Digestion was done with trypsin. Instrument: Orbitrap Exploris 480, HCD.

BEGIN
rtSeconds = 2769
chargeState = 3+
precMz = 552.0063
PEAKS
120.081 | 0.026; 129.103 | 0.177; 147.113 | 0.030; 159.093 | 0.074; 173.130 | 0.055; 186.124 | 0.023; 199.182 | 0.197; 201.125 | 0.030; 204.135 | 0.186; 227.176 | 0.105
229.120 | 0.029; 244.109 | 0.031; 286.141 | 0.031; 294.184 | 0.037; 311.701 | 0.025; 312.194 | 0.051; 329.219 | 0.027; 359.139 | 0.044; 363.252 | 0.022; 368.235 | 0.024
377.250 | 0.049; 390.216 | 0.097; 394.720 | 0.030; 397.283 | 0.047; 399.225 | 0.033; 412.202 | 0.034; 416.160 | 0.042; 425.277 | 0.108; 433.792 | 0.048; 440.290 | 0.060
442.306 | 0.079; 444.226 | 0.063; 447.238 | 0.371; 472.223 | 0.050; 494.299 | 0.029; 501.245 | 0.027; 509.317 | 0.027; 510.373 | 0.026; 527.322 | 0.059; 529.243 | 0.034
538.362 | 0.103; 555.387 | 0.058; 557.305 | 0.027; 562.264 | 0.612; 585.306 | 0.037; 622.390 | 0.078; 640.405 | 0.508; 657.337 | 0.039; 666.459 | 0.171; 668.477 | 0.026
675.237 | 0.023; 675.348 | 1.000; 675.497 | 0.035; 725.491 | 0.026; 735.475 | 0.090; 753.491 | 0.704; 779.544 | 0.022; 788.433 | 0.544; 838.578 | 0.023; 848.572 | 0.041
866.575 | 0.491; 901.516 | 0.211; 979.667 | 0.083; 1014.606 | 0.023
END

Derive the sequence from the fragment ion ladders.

The 3+ precursor at m/z 552.0063 corresponds to a neutral mass of 1652.997 Da.

Here is the y series, read from the C-terminus and starting from water plus a proton (19.018):
y1 147.113: +128.095 = K
y2 204.135: +57.022 = G
y3 390.216: +186.081 = W
y4 447.238: +57.022 = G
y5 562.264: +115.026 = D
y6 675.348: +113.084 = L/I
y7 788.433: +113.085 = L/I
y8 901.516: +113.083 = L/I
y9 1014.606: +113.090 = L/I
Spacing between the final y ion and MH+: 639.40 = a gap that this step does not resolve

The b ions, taken from the N-terminus, build up from a proton (1.007):
b2 201.125: +200.118 = a gap that fits L/I + S, or T + V (order open)
b3 329.219: +128.094 = K
b5 527.322: +198.103 = a gap that fits P + T (order open)
b6 640.405: +113.083 = L/I
b7 753.491: +113.086 = L/I
b8 866.575: +113.084 = L/I
b9 979.667: +113.092 = L/I

The steps fix <200.118>K<198.103>LLLLLDGWGK, where a mass stands for residues that they leave open. Read L as L or I.

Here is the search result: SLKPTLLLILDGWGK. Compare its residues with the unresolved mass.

Gap 200.118 -> SL (200.116)
Gap 198.103 -> PT (198.100)
Whole peptide: calculated 1652.987 Da, measured 1652.997.

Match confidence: almost certain, 99%
Fragment annotation: 675.35 is y6; 753.49 is b7; 562.26 is y5; 788.43 is y7; 640.41 is b6; 866.58 is b8; 447.24 is y4; 901.52 is y8; 199.18 is int LL-28; 204.14 is y2; 129.10 is y1-18; 425.28 is b8-17^2; 227.18 is int LL; 538.36 is b10-17^2; 390.22 is y3; 735.48 is b7-18; 979.67 is b9; 622.39 is b6-18; 159.09 is Imm-W; 440.29 is int LKPT; 527.32 is b5; 173.13 is a2; 312.19 is b3-17; 472.22 is int LDGW; 377.25 is b7^2; 433.79 is b8^2; 359.14 is int DGW; 416.16 is int DGWG; 848.57 is b8-18; 657.34 is y6-18; 399.23 is int ILDG; 286.14 is int LDG; 244.11 is int GW; 394.72 is y7^2; 201.13 is b2; 147.11 is y1; 229.12 is int LD; 329.22 is b3; 725.49 is a7; 311.70 is b6-18^2; 838.58 is a8; 1014.61 is y9; 186.12 is y2-18